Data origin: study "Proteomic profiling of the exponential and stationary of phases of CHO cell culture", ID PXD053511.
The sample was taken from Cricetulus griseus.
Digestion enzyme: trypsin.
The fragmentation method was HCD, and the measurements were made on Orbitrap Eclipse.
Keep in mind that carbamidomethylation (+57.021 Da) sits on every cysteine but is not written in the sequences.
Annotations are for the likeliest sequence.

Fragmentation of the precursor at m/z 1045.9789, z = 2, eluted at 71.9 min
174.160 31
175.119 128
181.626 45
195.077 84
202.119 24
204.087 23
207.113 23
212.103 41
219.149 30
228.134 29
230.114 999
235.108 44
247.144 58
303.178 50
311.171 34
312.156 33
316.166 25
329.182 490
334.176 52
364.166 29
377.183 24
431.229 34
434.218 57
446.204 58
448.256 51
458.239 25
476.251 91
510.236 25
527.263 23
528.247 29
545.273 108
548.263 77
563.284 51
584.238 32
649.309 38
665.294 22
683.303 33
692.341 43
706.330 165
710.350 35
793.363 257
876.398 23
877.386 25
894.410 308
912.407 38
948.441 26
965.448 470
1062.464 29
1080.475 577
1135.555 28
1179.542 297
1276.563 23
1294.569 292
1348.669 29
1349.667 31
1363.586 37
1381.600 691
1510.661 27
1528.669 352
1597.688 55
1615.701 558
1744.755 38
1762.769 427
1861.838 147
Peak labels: 175.119 y1+, 303.178 y2+, 434.218 y3+, 548.263 y4+, 649.309 y5+, 706.330 y6+, 793.363 y7+, 894.410 y8+, 965.448 y9+, 1080.475 y10+, 1179.542 y11+, 1294.569 y12+, 1381.600 y13+, 1528.669 y14+, 1615.701 y15+, 1762.769 y16+, 1861.838 y17+, 230.114 b2+, 329.182 b3+, 476.251 b4+, 563.284 b5+, 710.350 b6+, 912.407 b8+, 876.398 y8-H2O+, 877.386 y8-NH3+, 1062.464 y10-H2O+, 1276.563 y12-H2O+, 1363.586 y13-H2O+, 1510.661 y14-H2O+, 1597.688 y15-H2O+, 1744.755 y16-H2O+, 212.103 b2-H2O+, 311.171 b3-H2O+, 312.156 b3-NH3+, 458.239 b4-H2O+, 545.273 b5-H2O+, 692.341 b6-H2O+, 202.119 a2+, 448.256 a4+, 207.113 internal-FS-CO, 219.149 internal-VF-CO, 228.134 internal-QV, 235.108 internal-FS, 247.144 internal-VF, 316.166 internal-VFS-H2O, 334.176 internal-VFS
Peptide: TQVFSFSDVDATSGTNMQR (secure)
Chemical formula: C87H135N25O33S
Error: +2.8 ppm
Intensity explained: 92%
Cleavages seen: 17 of 18
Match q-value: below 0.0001
Protein match: FAST kinase domain-containing protein 2 (Fastkd2, G3HDK4)
Protein positions: 597-615
Taxon: Cricetulus griseus
Measured neutral mass: 2089.943 Da
Order taken from the database: T1-Q2